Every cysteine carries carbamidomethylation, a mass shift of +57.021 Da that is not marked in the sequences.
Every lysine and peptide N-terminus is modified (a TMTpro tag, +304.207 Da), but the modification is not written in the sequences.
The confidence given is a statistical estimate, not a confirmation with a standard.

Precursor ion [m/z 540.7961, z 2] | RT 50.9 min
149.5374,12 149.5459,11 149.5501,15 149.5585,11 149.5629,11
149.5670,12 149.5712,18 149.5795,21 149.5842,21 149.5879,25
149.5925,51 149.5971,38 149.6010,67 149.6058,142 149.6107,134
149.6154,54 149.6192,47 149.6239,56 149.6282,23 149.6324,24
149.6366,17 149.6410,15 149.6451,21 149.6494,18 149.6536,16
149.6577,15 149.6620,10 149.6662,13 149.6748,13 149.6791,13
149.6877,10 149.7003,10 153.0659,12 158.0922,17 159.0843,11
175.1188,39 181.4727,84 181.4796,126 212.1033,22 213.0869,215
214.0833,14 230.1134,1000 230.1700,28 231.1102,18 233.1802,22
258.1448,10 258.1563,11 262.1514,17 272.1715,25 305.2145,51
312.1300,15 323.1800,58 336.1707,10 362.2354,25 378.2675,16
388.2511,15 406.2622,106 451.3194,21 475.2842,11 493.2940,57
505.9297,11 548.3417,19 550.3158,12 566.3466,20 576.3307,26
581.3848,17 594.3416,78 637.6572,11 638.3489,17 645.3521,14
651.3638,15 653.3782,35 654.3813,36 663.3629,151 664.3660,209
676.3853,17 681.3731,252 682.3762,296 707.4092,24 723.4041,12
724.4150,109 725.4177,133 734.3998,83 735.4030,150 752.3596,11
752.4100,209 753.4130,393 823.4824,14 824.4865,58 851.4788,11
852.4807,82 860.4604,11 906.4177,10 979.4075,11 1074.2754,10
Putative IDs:
* TSTSAVPN: firm
Mods: only the fixed ones | Elemental formula: C39[13C]7H78N10[15N]2O17 | Calculated monoisotopic mass: 1079.5783 Da | Mass error: -0.6 ppm | Explained intensity: 44% | Cleavage: one end was not made by the enzyme
Peaks accounted for:
- 212.1033: y(2)-H2O
- 213.0869: y(2)-NH3
- 230.1134: y(2)
- 258.1448: int(SAV)
- 305.2145: intact tag
- 378.2675: a(1)
- 406.2622: b(1)
- 475.2842: b(2)-H2O
- 493.2940: b(2)
- 566.3466: a(3)
- 576.3307: b(3)-H2O
- 594.3416: b(3)
- 653.3782: a(4)
- 663.3629: b(4)-H2O
- 681.3731: b(4)
- 724.4150: a(5)
- 734.3998: b(5)-H2O
- 752.4100: b(5)
- 823.4824: a(6)
- 851.4788: b(6)

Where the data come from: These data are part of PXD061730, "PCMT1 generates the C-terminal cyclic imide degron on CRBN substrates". The study covers Homo sapiens and Mus musculus. Conditions of this sample: run type: fraction series; material: hippocampus; tmt channels: wild type and Crbn knockout mice (4 each); fraction: 10. Protease: trypsin. MS2 spectra: HCD, acquired on Orbitrap Eclipse.